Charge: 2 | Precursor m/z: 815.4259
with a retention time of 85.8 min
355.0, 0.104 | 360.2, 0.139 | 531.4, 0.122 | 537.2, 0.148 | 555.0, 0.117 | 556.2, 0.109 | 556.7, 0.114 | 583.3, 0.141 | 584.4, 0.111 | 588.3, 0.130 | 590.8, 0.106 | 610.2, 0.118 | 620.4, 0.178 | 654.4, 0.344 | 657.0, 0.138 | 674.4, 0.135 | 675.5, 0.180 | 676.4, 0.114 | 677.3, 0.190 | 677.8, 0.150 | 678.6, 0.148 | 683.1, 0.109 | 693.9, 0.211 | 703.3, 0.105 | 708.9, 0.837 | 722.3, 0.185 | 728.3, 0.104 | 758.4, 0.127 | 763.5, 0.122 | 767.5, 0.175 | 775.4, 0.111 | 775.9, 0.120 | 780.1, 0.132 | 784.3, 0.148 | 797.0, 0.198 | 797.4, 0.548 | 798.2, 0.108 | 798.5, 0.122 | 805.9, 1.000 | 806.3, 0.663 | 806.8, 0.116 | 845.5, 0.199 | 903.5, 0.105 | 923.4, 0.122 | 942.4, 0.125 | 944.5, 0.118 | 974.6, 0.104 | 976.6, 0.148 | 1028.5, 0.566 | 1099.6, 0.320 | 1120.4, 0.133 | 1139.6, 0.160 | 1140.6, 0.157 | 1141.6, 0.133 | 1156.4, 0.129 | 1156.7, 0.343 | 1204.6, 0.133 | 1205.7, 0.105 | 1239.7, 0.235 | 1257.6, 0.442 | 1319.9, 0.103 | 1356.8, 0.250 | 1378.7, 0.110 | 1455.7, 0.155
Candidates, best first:
1. IC[+57.0215]VTGAGGFIASHLAR 0.99
Modifications: carbamidomethylation on C2; Elemental formula: C71H116N22O20S; Theoretical neutral mass: 1628.8457 Da; Precursor mass error: -5.2 ppm; Intensity explained: 34%; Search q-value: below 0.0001; Protein: NAD-dependent epimerase/dehydratase domain-containing protein (AB1Y20_003681, A0AB34J5H8); Protein's organism: Prymnesium parvum
What each peak is:
* 531.4 = b5
* 583.3 = y5
* 654.4 = y6
* 767.5 = y7
* 806.3 = p-H2O^2
* 845.5 = b9-H2O
* 976.6 = b10
* 1028.5 = y10
* 1099.6 = y11
* 1139.6 = y12-NH3
* 1156.7 = y12
* 1239.7 = y13-H2O
* 1257.6 = y13
* 1356.8 = y14
* 1455.7 = b15

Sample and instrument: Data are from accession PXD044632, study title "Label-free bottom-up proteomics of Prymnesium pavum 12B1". Sample organism: Prymnesium parvum. Conditions of this sample: strain: 12B1; material: lyophilized cell pellet; extract: tryptic peptides (urea/SDS lysate). enzyme=trypsin. Precursors were fragmented using CID; instrument: Orbitrap Fusion. MS2 resolution: low (0.5 m/z tolerance).